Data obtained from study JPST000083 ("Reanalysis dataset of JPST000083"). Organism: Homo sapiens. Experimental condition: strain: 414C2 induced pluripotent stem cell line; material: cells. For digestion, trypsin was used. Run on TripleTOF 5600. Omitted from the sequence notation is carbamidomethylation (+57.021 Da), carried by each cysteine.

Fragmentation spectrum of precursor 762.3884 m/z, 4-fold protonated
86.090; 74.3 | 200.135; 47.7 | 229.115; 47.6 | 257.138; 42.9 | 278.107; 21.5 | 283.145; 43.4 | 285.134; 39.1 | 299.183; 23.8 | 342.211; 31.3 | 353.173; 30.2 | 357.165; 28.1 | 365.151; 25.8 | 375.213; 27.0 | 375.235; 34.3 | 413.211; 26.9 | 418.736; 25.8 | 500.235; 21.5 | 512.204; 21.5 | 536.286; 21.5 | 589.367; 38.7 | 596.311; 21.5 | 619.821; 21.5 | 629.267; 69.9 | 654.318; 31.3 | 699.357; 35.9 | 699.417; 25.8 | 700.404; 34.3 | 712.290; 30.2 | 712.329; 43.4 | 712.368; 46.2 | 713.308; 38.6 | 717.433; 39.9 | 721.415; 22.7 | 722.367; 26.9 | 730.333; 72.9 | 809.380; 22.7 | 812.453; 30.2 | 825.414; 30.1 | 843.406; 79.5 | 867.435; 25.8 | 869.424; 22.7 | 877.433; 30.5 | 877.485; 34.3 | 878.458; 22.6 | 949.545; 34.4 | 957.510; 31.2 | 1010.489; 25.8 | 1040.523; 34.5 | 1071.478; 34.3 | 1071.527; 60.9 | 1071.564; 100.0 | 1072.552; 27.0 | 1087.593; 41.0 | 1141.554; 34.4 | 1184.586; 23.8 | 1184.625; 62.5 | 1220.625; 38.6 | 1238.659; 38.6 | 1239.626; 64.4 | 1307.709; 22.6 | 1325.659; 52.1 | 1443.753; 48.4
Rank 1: HFTNETLLDILFYNSPTYCQTIVEK
P(correct): 90%
Monoisotopic mass: 3045.4794 Da
Error: +14.8 ppm
Share of listed intensity explained: 24%
Bond coverage: 10 of 24
Measured neutral mass: 3045.524 Da
Residues the ladder does not order: H1-F2, T3-E5, T6-L7, L8-D9, L11-N14, S15-P16, C19-Q20, T21-K25
Matched peaks: [(257.138, "a2"), (285.134, "b2"), (589.367, "y5"), (629.267, "b5"), (654.318, "y11-H2O(2+)"), (699.417, "y6-H2O"), (843.406, "b7"), (877.433, "y7"), (1040.523, "y8"), (1071.527, "b9"), (1141.554, "y9"), (1184.586, "b10"), (1325.659, "y11")]